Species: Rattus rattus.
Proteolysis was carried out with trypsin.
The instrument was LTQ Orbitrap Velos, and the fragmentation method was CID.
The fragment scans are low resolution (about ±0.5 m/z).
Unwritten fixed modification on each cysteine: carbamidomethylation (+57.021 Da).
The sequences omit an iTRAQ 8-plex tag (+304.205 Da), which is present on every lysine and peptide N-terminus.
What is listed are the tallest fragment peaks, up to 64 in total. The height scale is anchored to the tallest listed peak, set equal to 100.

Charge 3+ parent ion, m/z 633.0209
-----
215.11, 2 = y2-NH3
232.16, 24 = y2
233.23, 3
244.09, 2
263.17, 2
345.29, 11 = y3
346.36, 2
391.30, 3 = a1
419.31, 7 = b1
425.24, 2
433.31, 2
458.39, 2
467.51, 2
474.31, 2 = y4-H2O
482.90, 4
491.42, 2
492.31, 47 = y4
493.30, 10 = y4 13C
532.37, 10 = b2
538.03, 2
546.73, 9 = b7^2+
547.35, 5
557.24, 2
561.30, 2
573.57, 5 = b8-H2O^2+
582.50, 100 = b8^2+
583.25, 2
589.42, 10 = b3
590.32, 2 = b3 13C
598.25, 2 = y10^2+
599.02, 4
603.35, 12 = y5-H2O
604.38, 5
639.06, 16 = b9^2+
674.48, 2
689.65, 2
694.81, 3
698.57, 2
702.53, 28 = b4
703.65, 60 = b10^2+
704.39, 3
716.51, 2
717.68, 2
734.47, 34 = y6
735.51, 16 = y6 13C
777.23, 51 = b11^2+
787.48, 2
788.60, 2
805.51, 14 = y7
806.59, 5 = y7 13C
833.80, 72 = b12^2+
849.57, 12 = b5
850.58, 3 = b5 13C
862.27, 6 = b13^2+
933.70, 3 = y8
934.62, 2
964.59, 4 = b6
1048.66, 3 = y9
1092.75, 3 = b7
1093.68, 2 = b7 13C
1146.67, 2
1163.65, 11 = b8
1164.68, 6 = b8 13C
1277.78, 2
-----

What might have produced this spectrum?
NLGLFDQALEFLGR (confidence 0.99)